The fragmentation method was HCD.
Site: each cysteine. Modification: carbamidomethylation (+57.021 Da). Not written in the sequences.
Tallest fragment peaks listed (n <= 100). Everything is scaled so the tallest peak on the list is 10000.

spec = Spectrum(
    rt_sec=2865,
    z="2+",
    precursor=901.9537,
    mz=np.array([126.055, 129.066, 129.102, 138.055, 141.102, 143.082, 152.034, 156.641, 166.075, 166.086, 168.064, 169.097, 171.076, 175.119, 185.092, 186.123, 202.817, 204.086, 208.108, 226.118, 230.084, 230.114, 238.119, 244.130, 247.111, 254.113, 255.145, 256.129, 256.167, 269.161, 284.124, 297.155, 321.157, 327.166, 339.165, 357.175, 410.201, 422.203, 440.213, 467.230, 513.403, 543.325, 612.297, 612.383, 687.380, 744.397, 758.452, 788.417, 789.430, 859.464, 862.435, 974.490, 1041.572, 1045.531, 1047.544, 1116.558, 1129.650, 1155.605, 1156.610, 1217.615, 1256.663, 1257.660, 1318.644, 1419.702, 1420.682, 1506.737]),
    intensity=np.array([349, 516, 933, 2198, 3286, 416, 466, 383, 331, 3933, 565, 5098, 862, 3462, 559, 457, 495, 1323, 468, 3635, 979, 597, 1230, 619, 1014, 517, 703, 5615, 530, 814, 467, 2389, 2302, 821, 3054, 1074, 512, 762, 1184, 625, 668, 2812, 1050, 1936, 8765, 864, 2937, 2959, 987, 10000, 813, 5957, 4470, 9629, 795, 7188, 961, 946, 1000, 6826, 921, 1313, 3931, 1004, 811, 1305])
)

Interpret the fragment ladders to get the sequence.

Precursor m/z = 901.9537, charge = 2+, neutral mass = 1801.893 Da.

Start at 19.018 (water plus a proton) and follow the y series from the C-terminus:
y1 175.119: +156.101 = R
y? 687.380: +512.261 = a gap of unknown composition
y? 788.417: +101.037 = T
y? 859.464: +71.047 = A
y? 974.490: +115.026 = D
y? 1045.531: +71.041 = A
y? 1116.558: +71.027 = A
y? 1217.615: +101.057 = T
y? 1318.644: +101.029 = T
y? 1419.702: +101.058 = T
y? 1506.737: +87.035 = S
Interval from the last y ion to the full peptide (MH+): 296.16 = a gap of unknown composition

b series, reading in from the N-terminus, initial value a proton (1.007):
b? 129.066: +128.059 = a gap (could be Q, or A + G, in either order)
b? 226.118: +97.052 = P
b? 297.155: +71.037 = A

Partial sequence: <128.059>PASTTTAADAT<512.261>R.

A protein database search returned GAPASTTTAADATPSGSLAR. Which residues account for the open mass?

128.059: GA, 128.059 by calculation
512.261: PSGSLA, 512.259 by calculation
Its calculated mass is 1801.881 Da, and the precursor gives 1801.893.

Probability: 0.90
Ions assigned:
b2 129.066
internal-AP-CO 141.102
internal-AA 143.082
internal-AP 169.097
y1 175.119
internal-PS 185.092
b3-H2O 208.108
b3 226.118
internal-PAS-H2O 238.119
internal-TAA 244.130
internal-PAS 256.129
a4 269.161
b4 297.155
internal-APAS 327.166
internal-PAST 357.175
b6-H2O 467.230
y7 687.380
y8 788.417
y9 859.464
y10 974.490
y11 1045.531
y12 1116.558
y13 1217.615
y14 1318.644
y15 1419.702
y16 1506.737